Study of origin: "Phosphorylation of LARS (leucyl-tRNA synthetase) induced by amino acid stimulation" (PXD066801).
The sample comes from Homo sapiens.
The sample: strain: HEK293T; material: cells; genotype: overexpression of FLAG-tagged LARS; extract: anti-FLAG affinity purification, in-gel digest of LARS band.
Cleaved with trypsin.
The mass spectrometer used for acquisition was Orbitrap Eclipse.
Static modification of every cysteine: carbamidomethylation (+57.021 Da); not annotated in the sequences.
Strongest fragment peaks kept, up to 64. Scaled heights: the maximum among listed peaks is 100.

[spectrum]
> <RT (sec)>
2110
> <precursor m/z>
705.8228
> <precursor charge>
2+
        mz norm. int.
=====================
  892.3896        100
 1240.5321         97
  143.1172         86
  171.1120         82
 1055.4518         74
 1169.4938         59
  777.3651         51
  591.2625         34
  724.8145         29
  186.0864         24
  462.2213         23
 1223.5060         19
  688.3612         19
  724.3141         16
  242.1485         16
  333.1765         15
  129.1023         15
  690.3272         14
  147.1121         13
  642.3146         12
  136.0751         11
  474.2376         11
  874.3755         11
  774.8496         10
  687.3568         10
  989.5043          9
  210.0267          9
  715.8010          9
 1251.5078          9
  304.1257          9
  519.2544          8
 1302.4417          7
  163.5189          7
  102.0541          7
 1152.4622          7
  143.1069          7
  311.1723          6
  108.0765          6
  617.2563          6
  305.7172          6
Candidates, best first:
#1 AVANYDSVEEGEK [very strong, 99%]
Modifications: none | Molecular formula: C59H91N15O25 | Error: -0.0 ppm | Explained intensity: 80% | Cleavages seen: 10 of 12 | Protein's organism: Homo sapiens | Stretches of unproven order: A1-V2, G11-E12
Assigned peaks: 102.0541 = immonium E; 129.1023 = y_1-H2O; 136.0751 = immonium Y; 143.1172 = a_2; 147.1121 = y_1; 171.1120 = b_2; 186.0864 = int. AN; 242.1485 = b_3; 333.1765 = y_3; 462.2213 = y_4; 519.2544 = b_5; 591.2625 = y_5; 617.2563 = b_6-NH3; 690.3272 = y_6; 777.3651 = y_7; 874.3755 = y_8-H2O; 892.3896 = y_8; 1055.4518 = y_9; 1152.4622 = y_10-NH3; 1169.4938 = y_10; 1223.5060 = y_11-NH3; 1240.5321 = y_11